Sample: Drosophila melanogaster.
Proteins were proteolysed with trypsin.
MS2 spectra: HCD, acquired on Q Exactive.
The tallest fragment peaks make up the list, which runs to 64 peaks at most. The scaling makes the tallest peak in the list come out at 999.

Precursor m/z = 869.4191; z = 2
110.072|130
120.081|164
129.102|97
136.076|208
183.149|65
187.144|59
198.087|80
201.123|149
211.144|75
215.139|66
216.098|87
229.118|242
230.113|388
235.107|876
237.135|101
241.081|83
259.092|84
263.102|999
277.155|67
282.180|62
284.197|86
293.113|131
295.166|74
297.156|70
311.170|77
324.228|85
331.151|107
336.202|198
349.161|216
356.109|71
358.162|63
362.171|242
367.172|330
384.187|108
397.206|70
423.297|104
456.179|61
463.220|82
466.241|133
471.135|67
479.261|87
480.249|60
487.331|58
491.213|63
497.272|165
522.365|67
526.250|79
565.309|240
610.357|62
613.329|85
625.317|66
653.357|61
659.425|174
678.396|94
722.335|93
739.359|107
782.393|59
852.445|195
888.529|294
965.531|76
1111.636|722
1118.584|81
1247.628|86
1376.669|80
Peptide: DFVEEDDPLLVVHPN (prob. 99%)
Formula: C78H116N18O27 | Monoisotopic mass: 1736.8257 Da | Precursor error: -1.2 ppm | Bonds covered: 10 of 14 | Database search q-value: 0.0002 | Protein match: DNA replication licensing factor Mcm6 (Mcm6, Q9V461) | Measured neutral mass: 1736.824 Da | Residues the ladder does not order: D1-F2, P8-L9, P14-N15
Peak assignments: H immonium at 110.072, F immonium at 120.081, int. PL-CO at 183.149, int. VE-CO at 201.123, int. PL at 211.144, int. VE at 229.118, y2 at 230.113, a2 at 235.107, int. VH at 237.135, int. EE-H2O at 241.081, int. EE at 259.092, b2 at 263.102, int. PLL at 324.228, int. VVH at 336.202, y3-H2O at 349.161, int. VEE at 358.162, b3 at 362.171, y3 at 367.172, int. PLLV at 423.297, a4 at 463.220, y4 at 466.241, b4 at 491.213, int. PLLVV at 522.365, y5 at 565.309, int. PLLVVH at 659.425, y6 at 678.396, y8 at 888.529, y10 at 1118.584, y11 at 1247.628, y12 at 1376.669